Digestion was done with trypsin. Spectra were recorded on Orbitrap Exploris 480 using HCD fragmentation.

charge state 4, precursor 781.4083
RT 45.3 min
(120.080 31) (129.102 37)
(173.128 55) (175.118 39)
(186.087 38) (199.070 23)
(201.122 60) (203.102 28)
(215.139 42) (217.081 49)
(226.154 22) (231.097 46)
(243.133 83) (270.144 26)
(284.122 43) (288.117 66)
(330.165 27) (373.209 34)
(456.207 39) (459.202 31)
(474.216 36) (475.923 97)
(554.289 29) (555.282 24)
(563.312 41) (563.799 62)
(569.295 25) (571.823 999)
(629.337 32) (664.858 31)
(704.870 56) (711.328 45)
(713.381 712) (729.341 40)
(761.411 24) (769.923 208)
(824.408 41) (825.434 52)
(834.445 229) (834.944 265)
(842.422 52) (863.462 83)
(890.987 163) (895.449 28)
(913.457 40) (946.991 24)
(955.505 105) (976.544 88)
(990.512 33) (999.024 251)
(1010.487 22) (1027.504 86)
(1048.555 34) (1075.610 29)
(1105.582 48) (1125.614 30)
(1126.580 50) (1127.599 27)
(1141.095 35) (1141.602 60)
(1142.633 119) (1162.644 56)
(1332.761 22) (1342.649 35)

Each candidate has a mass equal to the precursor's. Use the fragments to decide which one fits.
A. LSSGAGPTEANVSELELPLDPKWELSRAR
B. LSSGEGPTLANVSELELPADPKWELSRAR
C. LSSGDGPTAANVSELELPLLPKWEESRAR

Candidate B.

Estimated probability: 0.99
Ions assigned:
* 173.128 = a2
* 175.118 = y1
* 186.087 = internal-AN
* 199.070 = internal-SE-H2O
* 201.122 = b2
* 215.139 = internal-TL
* 217.081 = internal-SE
* 226.154 = internal-PK
* 243.133 = internal-EL
* 270.144 = b3-H2O
* 284.122 = internal-EGP
* 330.165 = internal-SEL
* 456.207 = b5-H2O
* 474.216 = b5
* 475.923 = y12^3+
* 563.312 = y9-NH3^2+
* 571.823 = y9^2+
* 629.337 = y10^2+
* 664.858 = y11^2+
* 704.870 = y12-NH3^2+
* 711.328 = b8-H2O
* 713.381 = y12^2+
* 729.341 = b8
* 761.411 = y13-NH3^2+
* 769.923 = y13^2+
* 824.408 = b9-H2O
* 825.434 = y14-H2O^2+
* 834.445 = y14^2+
* 834.944 = y14^2+ isotope
* 842.422 = b9
* 890.987 = y15^2+
* 895.449 = b10-H2O
* 913.457 = b10
* 946.991 = y16-NH3^2+
* 955.505 = y16^2+
* 990.512 = y17-NH3^2+
* 999.024 = y17^2+
* 1010.487 = b11-NH3
* 1027.504 = b11
* 1048.555 = y18^2+
* 1105.582 = y19^2+
* 1125.614 = y9-NH3
* 1126.580 = b12
* 1141.095 = y20^2+
* 1141.602 = y20^2+ isotope
* 1142.633 = y9
* 1342.649 = b14